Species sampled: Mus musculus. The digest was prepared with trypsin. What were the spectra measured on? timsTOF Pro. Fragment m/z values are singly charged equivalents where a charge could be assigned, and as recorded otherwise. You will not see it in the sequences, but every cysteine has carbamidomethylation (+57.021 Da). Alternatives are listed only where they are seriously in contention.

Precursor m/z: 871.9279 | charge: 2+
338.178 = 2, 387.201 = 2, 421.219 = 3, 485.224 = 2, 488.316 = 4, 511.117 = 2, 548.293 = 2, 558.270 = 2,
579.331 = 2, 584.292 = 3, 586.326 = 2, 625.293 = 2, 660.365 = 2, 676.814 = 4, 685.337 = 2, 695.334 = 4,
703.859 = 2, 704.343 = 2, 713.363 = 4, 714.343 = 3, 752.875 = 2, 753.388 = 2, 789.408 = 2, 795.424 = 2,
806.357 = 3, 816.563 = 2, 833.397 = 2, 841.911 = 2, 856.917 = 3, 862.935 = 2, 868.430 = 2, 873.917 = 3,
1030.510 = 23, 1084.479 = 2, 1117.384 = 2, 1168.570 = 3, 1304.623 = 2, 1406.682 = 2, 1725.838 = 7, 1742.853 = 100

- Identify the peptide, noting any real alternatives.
  #1 THVTHHPGSEGDVTLR (confidence 0.99)

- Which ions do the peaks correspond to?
  338.18 b3; 421.22 b4-H2O; 488.32 y4; 558.27 b5-H2O; 584.29 y11^2; 660.37 y6; 695.33 b6-H2O; 752.88 y14^2; 789.41 y7; 1030.51 y10; 1304.62 y12; 1742.85 precursor

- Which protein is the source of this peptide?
  H-2 class I histocompatibility antigen, Q10 alpha chain (H2-Q10, P01898), residues 211 to 226.

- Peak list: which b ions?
  b3.

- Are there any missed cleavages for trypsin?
  No site was missed.

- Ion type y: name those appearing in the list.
  y4, y6, y7, y10, y11, y12 and y14.